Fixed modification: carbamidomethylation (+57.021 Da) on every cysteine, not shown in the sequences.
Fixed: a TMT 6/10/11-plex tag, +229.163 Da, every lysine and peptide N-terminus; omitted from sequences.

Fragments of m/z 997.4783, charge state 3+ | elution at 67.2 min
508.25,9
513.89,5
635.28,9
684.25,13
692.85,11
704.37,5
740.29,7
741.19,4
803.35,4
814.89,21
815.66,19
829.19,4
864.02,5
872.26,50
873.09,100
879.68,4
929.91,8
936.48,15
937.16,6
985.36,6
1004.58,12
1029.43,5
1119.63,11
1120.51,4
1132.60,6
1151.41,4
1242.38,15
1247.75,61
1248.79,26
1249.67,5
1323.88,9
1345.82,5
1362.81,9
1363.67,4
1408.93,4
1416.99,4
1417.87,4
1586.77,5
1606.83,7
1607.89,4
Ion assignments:
y6 1004.58
y7 1119.63
y9^2 692.85
y12^2 872.26
y13^2 929.91
y19^2 1242.38
y20^2 1323.88
b2 508.25
b4 704.37
b5 803.35
b8 1132.60
b9 1247.75
b12 1606.83
b14^2 936.48
y11-18^2 814.89
y7 isotope 1120.51
b9 isotope 1248.79
b12 isotope 1607.89
Potential peptides:
1. DYPVVSIEDPFDQDDWGAWQK with a sodium ion in place of a proton (+21.982 Da); the site is not settled (prob. 40%)
2. anything else (prob. 60%)
Measured neutral mass: 2989.413 Da

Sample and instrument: Source species: Homo sapiens. Recorded for this sample: material: cell line lysate. Enzyme: trypsin. The fragmentation method was CID, and the measurements were made on Orbitrap Fusion. Fragment masses are of low resolution, good to about 0.5 m/z.